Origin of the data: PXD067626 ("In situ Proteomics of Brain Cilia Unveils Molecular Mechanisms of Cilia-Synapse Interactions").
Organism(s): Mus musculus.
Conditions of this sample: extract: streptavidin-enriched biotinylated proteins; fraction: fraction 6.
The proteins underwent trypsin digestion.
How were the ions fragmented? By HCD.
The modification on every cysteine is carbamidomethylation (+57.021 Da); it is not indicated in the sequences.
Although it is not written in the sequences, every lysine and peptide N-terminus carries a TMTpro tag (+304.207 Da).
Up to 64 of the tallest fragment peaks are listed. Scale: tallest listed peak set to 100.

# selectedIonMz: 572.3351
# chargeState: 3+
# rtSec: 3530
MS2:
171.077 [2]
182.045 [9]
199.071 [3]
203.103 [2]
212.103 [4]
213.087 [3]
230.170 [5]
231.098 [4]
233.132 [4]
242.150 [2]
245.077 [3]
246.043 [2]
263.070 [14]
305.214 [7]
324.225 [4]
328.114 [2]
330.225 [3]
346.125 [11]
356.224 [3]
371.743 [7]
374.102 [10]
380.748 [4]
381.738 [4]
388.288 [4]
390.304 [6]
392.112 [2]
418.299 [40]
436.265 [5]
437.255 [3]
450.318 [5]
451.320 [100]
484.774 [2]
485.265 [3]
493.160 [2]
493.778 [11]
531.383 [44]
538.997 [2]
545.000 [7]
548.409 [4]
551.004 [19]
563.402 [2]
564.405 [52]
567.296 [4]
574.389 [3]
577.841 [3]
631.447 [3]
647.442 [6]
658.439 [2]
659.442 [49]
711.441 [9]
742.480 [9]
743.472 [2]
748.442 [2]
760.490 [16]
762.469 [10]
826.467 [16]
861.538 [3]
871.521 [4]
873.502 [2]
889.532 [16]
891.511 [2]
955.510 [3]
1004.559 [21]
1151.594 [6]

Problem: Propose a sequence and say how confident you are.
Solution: ILQTEDM(ox)LK, probability 99%

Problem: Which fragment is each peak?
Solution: 451.320 y1, 564.405 y2, 711.441 y3, 356.224 y3^2, 826.467 y4, 955.510 y5, 418.299 b1, 531.383 b2, 659.442 b3, 760.490 b4, 889.532 b5, 1004.559 b6, 1151.594 b7, 647.442 y3-CH4SO, 324.225 y3-CH4SO^2, 762.469 y4-CH4SO, 891.511 y5-CH4SO, 742.480 b4-H2O, 871.521 b5-H2O, 390.304 a1, 631.447 a3, 861.538 a5, 551.004 parent-CH4SO^3, 203.103 int TE-CO, 213.087 int TE-H2O, 231.098 int TE, 242.150 int LQ, 245.077 int ED, 263.070 int DM(ox), 328.114 int TED-H2O, 346.125 int TED, 374.102 int EDM(ox)-H2O, 392.112 int EDM(ox), 493.160 int TEDM(ox), 305.214 tag ion

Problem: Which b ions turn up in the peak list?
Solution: b1, b2, b3, b4, b5, b6 and b7.